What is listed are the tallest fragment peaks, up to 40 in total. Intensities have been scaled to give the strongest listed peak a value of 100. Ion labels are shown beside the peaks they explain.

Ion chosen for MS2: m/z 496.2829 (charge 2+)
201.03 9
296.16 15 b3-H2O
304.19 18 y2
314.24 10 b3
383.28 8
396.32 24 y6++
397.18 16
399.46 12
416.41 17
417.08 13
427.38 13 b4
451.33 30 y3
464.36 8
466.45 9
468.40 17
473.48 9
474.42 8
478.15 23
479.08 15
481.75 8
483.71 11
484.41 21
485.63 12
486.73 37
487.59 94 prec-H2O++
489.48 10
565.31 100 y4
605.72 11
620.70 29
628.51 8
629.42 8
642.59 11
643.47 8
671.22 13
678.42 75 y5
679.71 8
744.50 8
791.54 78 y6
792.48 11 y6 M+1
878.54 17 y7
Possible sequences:
#1 LSLLNFER [confident, 99%]
Calculated mass: 990.5498 Da
Error: +1.4 ppm
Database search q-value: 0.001
Residues whose order the peaks leave open: E7-R8

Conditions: Organisms in this study: Bathymodiolus thermophilus and Bathymodiolus azoricus. Sample details: material: gill tissue. Digestion was done with trypsin. MS2 resolution: low (0.5 m/z tolerance).